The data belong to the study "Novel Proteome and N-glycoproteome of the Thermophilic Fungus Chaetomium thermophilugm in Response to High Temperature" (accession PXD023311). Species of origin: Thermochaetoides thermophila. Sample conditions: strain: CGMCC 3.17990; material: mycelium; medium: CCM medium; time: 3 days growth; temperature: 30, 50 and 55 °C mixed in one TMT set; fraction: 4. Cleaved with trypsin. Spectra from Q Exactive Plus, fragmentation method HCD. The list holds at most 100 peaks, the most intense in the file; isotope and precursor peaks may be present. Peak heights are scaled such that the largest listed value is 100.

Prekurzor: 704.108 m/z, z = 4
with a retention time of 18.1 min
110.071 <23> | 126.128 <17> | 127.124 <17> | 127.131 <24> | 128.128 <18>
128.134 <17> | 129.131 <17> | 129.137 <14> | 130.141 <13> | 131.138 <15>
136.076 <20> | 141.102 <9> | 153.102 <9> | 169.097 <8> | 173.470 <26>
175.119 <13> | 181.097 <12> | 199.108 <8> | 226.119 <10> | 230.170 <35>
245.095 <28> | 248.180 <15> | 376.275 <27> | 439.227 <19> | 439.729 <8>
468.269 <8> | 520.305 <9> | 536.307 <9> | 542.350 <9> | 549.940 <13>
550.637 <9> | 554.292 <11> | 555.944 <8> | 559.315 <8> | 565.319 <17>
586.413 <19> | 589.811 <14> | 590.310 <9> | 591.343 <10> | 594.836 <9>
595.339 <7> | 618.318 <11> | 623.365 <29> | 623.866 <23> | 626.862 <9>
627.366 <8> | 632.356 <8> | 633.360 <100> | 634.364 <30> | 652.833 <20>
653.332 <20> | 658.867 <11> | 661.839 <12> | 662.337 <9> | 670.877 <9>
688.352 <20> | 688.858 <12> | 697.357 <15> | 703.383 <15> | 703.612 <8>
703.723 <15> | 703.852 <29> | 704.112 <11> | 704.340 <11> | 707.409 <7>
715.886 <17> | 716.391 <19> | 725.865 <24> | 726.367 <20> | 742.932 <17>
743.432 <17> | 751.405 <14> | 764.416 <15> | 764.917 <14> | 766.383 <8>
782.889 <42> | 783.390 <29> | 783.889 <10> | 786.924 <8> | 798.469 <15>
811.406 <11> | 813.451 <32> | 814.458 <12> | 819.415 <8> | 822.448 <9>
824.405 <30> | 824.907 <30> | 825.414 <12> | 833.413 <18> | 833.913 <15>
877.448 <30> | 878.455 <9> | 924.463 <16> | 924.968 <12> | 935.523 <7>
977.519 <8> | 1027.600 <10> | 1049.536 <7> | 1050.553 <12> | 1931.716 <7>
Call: (tmt)-ALGAQQHDGAGSAGNTVTAPM(ox)PC(cam)K(tmt)
How sure: 0.99
Elemental formula: C111[13C]8H195N33[15N]2O39S2 | Calculated mass: 2812.4002 Da | Explained intensity: 63% | Source protein: Acetyl-CoA hydrolase (CTHT_0015140, G0S1X1) | Species: Chaetomium thermophilum
Identified fragments: imm. H (110.07), reporter ion (126.13), reporter ion (127.12), reporter ion (127.13), reporter ion (128.13), reporter ion (128.13), reporter ion (129.13), reporter ion (129.14), reporter ion (130.14), reporter ion (131.14), AP-CO internal (141.10), AP internal (169.10), cleaved tag (230.17), PM(ox) internal (245.10), y1 (376.28), y5^2 (439.23), y5^2 iso1 (439.73), b7^2 (468.27), y2 (536.31), b4 (542.35), b9^2 (554.29), b10^2 (589.81), b10^2 iso1 (590.31), b11^2 (618.32), y3 (633.36), y3 iso1 (634.36), b12-H2O^2 (652.83), b12-H2O^2 iso1 (653.33), b12^2 (661.84), b12^2 iso1 (662.34), b13-H2O^2 (688.35), b13-H2O^2 iso1 (688.86), b13^2 (697.36), prec^4 (704.11), b14^2 (725.87), b14^2 iso1 (726.37), b15^2 (782.89), b15^2 iso1 (783.39), b15^2 iso2 (783.89), b6 (798.47), y5-CH4SO (813.45), y5-CH4SO iso1 (814.46), b16-H2O^2 (824.41), b16-H2O^2 iso1 (824.91), b16-H2O^2 iso2 (825.41), b16^2 (833.41), b16^2 iso1 (833.91), y5 (877.45), y5 iso1 (878.46), b18-H2O^2 (924.46), b18-H2O^2 iso1 (924.97), b7 (935.52), y7 (1049.54), b8 (1050.55)